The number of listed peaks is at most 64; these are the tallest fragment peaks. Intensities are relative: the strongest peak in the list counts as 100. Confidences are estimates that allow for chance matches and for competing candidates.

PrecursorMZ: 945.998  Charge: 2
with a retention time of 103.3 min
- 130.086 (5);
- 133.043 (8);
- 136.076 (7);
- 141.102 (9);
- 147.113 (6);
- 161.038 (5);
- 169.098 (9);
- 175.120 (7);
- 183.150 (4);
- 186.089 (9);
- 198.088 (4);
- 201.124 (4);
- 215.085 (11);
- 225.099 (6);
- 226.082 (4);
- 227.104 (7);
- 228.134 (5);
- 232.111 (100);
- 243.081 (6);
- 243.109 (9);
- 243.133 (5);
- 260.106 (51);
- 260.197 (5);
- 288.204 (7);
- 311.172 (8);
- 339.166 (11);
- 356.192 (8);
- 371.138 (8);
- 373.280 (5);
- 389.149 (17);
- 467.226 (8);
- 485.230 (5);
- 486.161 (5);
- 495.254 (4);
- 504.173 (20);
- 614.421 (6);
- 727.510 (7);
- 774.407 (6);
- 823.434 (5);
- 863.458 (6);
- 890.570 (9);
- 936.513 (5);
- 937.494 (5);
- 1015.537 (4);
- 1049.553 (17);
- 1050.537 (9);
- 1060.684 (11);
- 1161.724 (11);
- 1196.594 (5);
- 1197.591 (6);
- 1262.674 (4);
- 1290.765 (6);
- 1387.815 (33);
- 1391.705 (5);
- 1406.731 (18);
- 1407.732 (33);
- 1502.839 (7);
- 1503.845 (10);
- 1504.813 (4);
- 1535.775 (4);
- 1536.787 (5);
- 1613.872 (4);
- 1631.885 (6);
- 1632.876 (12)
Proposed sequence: C(+57.02)VEDPETGLYLLQIIK (99%)
Molecular formula: C85H139N19O27S
Theoretical neutral mass: 1889.9809 Da
Share of listed intensity explained: 54%
Cleavages seen: 12 of 15
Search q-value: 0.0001
Source protein: Epiplakin (EPPK1, P58107)
Protein positions: 1746-1761
Fragment assignments:
- y1, 147.11
- y2, 260.20
- y3, 373.28
- y5, 614.42
- y6, 727.51
- y7, 890.57
- y9, 1060.68
- y10, 1161.72
- y11, 1290.77
- y12, 1387.82
- y13, 1502.84
- y14, 1631.89
- b2, 260.11
- b3, 389.15
- b4, 504.17
- y1-NH3, 130.09
- y14-H2O, 1613.87
- b3-H2O, 371.14
- b4-H2O, 486.16
- a1, 133.04
- a2, 232.11
- int(PE), 227.10
- Imm-Y, 136.08
- y13+i, 1503.85

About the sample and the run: Origin (species): Homo sapiens. Conditions of this sample: material: wound fluid; clinical group: fingertip amputation wound; treatment: silicone finger cap. Enzyme: trypsin. For these measurements the instrument was Q Exactive HF.